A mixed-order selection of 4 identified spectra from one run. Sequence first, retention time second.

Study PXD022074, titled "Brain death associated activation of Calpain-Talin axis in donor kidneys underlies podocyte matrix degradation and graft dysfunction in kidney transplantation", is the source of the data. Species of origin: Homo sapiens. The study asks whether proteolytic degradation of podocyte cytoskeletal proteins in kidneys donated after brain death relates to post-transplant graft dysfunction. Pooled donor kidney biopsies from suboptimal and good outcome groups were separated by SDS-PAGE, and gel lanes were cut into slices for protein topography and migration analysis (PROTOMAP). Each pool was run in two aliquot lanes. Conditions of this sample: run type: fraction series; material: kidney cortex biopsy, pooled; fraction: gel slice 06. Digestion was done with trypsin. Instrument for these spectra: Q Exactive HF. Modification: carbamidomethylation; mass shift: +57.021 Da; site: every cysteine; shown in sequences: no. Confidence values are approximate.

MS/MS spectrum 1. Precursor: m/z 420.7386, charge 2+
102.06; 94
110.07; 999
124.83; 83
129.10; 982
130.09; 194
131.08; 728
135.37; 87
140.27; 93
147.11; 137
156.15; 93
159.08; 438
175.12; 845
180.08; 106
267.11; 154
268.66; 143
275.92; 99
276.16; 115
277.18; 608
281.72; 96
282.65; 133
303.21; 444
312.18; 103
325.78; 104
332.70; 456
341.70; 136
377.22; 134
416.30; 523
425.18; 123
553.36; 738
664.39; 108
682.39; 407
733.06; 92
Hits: {"SAEHLKR": 0.99}
What each peak is:
102.06 E immonium
110.07 H immonium
131.08 a2
159.08 b2
175.12 y1
267.11 internal EH
277.18 y4^2
303.21 y2
332.70 y5-18^2
341.70 y5^2
377.22 y6^2
416.30 y3
425.18 b4
553.36 y4
664.39 y5-18
682.39 y5
Eluted at 18.0 min

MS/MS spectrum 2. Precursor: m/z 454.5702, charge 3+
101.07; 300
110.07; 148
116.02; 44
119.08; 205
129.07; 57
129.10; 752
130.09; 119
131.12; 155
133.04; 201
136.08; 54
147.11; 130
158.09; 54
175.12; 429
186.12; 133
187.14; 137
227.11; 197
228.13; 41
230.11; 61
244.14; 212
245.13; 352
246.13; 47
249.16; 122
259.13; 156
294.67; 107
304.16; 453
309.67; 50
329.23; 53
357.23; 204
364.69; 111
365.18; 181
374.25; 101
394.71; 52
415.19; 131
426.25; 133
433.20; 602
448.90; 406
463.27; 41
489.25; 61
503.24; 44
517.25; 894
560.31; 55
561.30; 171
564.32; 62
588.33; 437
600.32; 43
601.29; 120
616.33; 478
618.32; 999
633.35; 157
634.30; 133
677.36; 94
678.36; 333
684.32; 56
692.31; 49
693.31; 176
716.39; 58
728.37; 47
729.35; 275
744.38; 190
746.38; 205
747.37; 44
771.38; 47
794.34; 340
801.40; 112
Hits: {"SRICVQGKEER": 0.99}
What each peak is:
101.07 Q immonium
133.04 C(cam) immonium
158.09 y1-17
175.12 y1
186.12 internal GK
227.11 b2-17
228.13 internal VQ
244.14 b2
259.13 b4^2
304.16 y2
309.67 y5^2
329.23 a3
357.23 b3
364.69 y6-18^2
365.18 y6-17^2
415.19 y3-18
433.20 y3
448.90 precursor-17^3
503.24 y8^2
517.25 b4
561.30 y4
588.33 a5
600.32 y5-18
601.29 y5-17
616.33 b5
618.32 y5
716.39 a6
728.37 y6-18
729.35 y6-17
744.38 b6
746.38 y6
801.40 b7
Eluted at 21.3 min

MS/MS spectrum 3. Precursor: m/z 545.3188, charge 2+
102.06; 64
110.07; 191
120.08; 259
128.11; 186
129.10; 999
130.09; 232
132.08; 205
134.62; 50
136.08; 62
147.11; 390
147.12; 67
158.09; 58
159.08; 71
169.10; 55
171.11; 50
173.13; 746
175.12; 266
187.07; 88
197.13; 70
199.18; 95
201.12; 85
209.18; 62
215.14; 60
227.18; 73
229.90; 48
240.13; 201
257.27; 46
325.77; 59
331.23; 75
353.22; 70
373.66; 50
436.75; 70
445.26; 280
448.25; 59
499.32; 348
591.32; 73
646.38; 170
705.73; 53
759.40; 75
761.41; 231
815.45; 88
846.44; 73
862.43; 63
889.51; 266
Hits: {"SIKDFPAALK": 0.99}
What each peak is:
120.08 F immonium
129.10 y1-18
130.09 y1-17
147.11 y1
169.10 internal PA
173.13 a2
201.12 b2
240.13 internal PAA
331.23 y3
353.22 internal PAAL
436.75 y8-17^2
445.26 y8^2
499.32 y5
591.32 b5
646.38 y6
759.40 b7
761.41 y7
889.51 y8
Eluted at 39.0 min

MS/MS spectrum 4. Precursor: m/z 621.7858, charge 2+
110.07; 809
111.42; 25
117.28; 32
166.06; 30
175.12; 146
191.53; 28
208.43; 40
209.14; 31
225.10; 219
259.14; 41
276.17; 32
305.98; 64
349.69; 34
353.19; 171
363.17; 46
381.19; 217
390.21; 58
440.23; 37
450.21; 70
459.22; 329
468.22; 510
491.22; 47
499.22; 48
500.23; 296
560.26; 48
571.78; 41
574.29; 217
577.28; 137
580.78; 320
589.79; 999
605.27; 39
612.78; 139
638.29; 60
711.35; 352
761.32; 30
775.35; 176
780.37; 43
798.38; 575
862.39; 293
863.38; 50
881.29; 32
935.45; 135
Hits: {"SGVHSHM(ox)TNTR": 0.99}
What each peak is:
110.07 H immonium
175.12 y1
225.10 internal HS
259.14 y2-17
276.17 y2
353.19 a4
363.17 b4-18
381.19 b4
390.21 y3
440.23 a5
450.21 b5-18
468.22 b5
491.22 y8-18^2
500.23 y8^2
574.29 y5-64
577.28 a6
589.79 precursor-64^2
605.27 b6
612.78 precursor-18^2
638.29 y5
711.35 y6-64
775.35 y6
798.38 y7-64
862.39 y7
935.45 y8-64
Eluted at 17.4 min